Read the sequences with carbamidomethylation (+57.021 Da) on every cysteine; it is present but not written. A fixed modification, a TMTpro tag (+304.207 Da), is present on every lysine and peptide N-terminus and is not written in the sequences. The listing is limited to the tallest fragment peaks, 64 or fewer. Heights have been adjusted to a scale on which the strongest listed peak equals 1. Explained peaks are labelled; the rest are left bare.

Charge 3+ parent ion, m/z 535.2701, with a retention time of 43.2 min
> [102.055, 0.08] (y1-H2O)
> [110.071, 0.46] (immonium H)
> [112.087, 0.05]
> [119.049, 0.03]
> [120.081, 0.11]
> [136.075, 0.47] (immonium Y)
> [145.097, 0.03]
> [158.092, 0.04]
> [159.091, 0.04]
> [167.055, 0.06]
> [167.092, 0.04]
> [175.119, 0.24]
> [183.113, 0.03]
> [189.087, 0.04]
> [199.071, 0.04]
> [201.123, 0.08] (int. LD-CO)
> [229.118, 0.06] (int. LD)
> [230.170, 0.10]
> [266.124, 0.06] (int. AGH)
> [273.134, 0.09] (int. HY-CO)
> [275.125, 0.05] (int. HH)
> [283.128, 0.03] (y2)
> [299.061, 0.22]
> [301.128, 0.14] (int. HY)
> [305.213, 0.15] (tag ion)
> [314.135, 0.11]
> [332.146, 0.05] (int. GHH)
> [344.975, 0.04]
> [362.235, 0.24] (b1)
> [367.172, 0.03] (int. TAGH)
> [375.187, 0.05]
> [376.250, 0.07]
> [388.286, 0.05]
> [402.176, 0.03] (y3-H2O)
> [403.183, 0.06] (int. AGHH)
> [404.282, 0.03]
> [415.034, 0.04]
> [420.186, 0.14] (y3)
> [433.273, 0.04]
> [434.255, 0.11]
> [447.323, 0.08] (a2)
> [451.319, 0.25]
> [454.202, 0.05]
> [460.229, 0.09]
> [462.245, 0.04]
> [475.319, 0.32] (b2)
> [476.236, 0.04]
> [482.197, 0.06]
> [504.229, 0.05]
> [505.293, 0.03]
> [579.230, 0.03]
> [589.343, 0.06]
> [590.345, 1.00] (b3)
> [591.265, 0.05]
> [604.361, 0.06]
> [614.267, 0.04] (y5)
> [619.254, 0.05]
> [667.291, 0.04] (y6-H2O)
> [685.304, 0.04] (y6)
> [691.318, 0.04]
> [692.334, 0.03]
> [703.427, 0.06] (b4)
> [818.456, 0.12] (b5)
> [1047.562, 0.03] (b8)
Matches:
- GLDIDTAGHHYT (confident, 99%)
Elemental formula: C64[13C]7H107N17[15N]2O23
Theoretical neutral mass: 1602.7963 Da
Precursor error: -4.9 ppm
Matched intensity: 61%
Measured neutral mass: 1602.788 Da
Termini: one end was not made by the enzyme
Order taken from the database: Y11-T12

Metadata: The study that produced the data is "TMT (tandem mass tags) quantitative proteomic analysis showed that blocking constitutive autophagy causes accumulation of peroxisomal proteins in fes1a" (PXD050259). The sample was sourced from Arabidopsis thaliana. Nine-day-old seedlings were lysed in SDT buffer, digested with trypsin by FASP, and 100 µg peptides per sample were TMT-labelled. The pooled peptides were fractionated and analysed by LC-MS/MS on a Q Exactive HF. Experimental condition: material: seedlings; medium: MS solid medium. Proteins were proteolysed with trypsin. These are HCD spectra acquired on Q Exactive HF.